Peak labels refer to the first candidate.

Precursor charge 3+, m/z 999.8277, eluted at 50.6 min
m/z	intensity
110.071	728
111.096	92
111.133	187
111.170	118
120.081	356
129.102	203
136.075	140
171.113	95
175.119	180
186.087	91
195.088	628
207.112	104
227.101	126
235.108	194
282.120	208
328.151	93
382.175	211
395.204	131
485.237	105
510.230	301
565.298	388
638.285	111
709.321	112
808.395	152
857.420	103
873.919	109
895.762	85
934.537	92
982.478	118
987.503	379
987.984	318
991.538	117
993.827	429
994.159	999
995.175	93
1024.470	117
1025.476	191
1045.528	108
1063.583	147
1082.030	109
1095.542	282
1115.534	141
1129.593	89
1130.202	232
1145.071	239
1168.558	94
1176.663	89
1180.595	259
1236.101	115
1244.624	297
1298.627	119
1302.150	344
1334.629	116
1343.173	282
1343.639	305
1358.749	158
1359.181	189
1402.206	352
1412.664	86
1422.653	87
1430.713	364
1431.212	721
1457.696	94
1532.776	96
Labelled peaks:
175.119: y1
1129.593: y10
565.298: y10²⁺
1244.624: y11
857.420: y16²⁺
987.503: y18²⁺
1095.542: y20²⁺
1145.071: y21²⁺
1180.595: y22²⁺
1302.150: y24²⁺
1402.206: y26²⁺
1430.713: y27²⁺
195.088: b2
282.120: b3
395.204: b4
510.230: b5
638.285: b6
709.321: b7
808.395: b8
1024.470: b10
1412.664: b14
1236.101: y23-NH3²⁺
993.827: parent-H2O³⁺
994.159: parent-NH3³⁺
171.113: int(AV)
110.071: H immonium
120.081: F immonium
1431.212: y27²⁺ iso1
Best hit: HGSIDQAVTDFLGALNNDMLNNPSAARR (0.99)
Theoretical neutral mass: 2996.4523 Da; Source protein: Outer membrane autotransporter barrel domain protein (Amuc_0584, B2UPE4); Protein positions: 1946-1973; Taxon: Akkermansia muciniphila; Residues whose order the peaks leave open: T9-D10, F11-L12, G13-A14, L15-N17, M19-R27

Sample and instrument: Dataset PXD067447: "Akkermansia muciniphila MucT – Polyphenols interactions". Species of origin: Akkermansia muciniphila ATCC BAA-835. Sample conditions: strain: MucT (ATCC BAA-835); material: cells; medium: basal medium; treatment: vehicle control; time: 21 h. For digestion, trypsin was used. Instrument: Orbitrap Exploris 480, HCD.